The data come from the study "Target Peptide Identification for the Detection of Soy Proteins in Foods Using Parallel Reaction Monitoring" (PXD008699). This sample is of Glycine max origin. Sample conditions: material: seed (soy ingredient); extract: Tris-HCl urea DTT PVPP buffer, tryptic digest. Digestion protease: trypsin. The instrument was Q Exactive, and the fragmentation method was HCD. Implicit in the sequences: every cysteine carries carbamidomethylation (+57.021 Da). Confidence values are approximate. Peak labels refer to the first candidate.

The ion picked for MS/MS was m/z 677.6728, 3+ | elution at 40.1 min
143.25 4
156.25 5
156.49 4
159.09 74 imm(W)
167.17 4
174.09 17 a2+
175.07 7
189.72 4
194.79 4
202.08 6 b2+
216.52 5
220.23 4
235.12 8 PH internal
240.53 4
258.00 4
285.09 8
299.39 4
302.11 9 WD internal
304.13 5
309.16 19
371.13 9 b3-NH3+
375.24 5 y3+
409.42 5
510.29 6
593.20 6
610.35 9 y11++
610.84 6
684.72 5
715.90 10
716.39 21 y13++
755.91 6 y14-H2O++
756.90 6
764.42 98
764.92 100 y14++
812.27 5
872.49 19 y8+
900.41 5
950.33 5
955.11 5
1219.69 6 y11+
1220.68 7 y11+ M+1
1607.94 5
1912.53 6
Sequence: NSWDPPN(deam)PHIGINVNSIR [0.40]
Observed mass: 2029.997 Da